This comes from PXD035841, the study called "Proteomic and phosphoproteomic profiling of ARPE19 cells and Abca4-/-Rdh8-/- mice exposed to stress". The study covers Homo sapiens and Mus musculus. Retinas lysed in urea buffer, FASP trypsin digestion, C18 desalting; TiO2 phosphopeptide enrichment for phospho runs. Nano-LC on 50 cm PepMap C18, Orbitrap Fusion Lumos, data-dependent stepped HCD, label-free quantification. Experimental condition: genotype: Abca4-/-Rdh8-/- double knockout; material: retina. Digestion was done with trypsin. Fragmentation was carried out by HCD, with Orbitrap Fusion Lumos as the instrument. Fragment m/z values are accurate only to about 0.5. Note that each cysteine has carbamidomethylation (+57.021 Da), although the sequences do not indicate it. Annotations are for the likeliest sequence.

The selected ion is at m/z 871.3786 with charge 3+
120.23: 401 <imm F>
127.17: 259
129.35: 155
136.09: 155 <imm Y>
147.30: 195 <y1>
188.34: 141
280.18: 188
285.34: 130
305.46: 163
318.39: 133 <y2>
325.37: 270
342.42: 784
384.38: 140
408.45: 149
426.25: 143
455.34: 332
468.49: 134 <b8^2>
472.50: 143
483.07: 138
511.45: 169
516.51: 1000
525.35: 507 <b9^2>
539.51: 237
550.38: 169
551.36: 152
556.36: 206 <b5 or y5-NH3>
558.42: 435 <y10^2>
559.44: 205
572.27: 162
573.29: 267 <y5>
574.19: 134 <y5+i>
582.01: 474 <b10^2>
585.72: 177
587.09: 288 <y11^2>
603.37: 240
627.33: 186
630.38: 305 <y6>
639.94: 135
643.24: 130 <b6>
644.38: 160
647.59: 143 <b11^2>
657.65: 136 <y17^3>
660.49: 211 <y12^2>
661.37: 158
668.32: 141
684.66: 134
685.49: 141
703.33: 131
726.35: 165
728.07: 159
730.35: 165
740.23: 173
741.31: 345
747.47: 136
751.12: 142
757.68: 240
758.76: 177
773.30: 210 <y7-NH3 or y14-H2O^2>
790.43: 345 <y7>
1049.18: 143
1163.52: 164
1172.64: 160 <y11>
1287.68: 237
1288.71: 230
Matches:
1. DMHGDSEYNIMFGPDICGPGTK(+43.01)K (0.60)
2. DMHGDSEYNIMFGPDICGPGTKK(+43.01) (0.25)
The doubt is over which residue is modified.